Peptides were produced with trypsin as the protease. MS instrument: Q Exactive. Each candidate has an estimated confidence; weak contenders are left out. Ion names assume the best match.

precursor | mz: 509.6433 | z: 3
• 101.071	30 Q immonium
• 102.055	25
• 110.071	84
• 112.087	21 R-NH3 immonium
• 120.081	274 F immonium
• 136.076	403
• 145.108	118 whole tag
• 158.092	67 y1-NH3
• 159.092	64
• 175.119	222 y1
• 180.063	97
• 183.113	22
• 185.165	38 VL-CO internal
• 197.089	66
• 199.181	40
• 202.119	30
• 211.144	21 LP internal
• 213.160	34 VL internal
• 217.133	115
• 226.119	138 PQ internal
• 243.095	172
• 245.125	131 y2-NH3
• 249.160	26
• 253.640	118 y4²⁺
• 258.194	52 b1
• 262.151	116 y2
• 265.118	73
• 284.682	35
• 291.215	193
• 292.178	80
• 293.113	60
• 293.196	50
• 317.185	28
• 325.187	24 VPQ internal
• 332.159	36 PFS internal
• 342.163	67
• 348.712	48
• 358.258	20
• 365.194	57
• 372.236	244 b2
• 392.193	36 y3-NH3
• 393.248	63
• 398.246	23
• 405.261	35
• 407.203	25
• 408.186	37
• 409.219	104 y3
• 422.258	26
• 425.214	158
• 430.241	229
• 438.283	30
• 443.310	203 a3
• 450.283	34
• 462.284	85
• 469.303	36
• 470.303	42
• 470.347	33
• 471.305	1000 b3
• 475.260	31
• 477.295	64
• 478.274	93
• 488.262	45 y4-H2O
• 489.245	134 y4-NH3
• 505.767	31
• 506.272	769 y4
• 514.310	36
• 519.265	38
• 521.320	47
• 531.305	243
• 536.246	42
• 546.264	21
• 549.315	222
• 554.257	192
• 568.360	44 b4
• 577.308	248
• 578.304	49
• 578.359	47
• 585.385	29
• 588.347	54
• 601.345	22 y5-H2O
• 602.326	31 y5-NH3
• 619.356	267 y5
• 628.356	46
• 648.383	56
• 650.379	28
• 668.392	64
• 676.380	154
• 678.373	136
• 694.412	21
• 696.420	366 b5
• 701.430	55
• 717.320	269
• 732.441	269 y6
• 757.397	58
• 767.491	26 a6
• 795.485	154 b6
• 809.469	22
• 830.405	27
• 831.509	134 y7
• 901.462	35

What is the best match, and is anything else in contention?
(+144.10)-LNVPQVLLPFSR - very high

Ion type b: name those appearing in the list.
b1, b2, b3, b4, b5 and b6.

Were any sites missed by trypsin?
Zero missed sites.